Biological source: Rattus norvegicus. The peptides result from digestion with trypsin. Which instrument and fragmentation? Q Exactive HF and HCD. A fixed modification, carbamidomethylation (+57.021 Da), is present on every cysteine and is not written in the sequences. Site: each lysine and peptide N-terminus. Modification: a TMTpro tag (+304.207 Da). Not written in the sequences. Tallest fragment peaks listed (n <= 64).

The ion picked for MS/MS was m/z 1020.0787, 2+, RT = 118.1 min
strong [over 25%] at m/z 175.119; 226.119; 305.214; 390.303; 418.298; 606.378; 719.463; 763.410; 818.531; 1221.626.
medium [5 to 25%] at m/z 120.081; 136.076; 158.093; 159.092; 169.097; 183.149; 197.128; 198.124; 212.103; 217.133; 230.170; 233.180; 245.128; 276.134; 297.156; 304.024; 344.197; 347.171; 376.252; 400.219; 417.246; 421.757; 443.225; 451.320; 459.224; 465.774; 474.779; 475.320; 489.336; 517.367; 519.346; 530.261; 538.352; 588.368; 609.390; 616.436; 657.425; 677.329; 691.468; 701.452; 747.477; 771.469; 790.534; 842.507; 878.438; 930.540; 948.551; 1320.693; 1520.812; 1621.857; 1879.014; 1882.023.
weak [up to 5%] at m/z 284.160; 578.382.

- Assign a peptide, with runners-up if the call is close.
  LTSLVPFVDAFQLER 99%

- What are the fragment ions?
  175.119 → y1+
417.246 → y3+
763.410 → y6+
878.438 → y7+
1221.626 → y10+
1320.693 → y11+
1520.812 → y13+
1621.857 → y14+
418.298 → b1+
519.346 → b2+
606.378 → b3+
719.463 → b4+
818.531 → b5+
158.093 → y1-NH3+
400.219 → y3-NH3+
588.368 → b3-H2O+
701.452 → b4-H2O+
390.303 → a1+
578.382 → a3+
691.468 → a4+
790.534 → a5+
197.128 → internal-VP
217.133 → internal-PF-CO
245.128 → internal-PF
276.134 → internal-FQ
344.197 → internal-VPF
347.171 → internal-AFQ
459.224 → internal-PFVD
530.261 → internal-PFVDA
677.329 → internal-PFVDAF
120.081 → immonium F
305.214 → tag ion

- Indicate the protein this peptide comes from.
  Eukaryotic translation initiation factor 3 subunit A (Eif3a, Q1JU68), residues 455 to 469.

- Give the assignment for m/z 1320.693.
  The peak at m/z 1320.693 is assigned to y11+, which represents the last 11 residues (VPFVDAFQLER), charge 1+.

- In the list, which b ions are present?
  b1, b2, b3, b4 and b5.